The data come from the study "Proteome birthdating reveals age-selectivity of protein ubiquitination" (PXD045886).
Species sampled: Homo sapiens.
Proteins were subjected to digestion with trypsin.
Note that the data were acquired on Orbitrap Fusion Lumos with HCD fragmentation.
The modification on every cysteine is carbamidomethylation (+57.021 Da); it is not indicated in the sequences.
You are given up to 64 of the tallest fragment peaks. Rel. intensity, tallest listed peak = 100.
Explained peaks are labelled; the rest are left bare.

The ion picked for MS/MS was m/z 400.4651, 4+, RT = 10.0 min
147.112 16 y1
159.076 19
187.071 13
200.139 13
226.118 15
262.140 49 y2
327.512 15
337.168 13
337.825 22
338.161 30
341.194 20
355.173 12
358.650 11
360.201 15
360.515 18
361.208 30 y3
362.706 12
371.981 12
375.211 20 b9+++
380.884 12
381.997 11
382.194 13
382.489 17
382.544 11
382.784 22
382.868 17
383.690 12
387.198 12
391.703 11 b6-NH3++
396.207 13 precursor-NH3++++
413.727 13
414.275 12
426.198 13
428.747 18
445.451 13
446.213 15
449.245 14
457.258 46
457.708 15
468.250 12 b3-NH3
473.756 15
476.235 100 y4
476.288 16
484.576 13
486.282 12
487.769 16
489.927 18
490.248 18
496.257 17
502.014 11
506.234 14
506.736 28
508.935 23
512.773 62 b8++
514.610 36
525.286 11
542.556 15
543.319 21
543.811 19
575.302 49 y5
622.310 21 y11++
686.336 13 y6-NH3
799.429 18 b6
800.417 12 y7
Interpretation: LK[GG]EDKAPQVDVDK
Conf.: favoured
Not ruled out: LKEDK[GG]APQVDVDK - outside chance
The doubt is over which residue is modified.
Protein: Glycine--tRNA ligase (GARS1, P41250)
Protein's organism: Homo sapiens
Observed mass: 1597.831 Da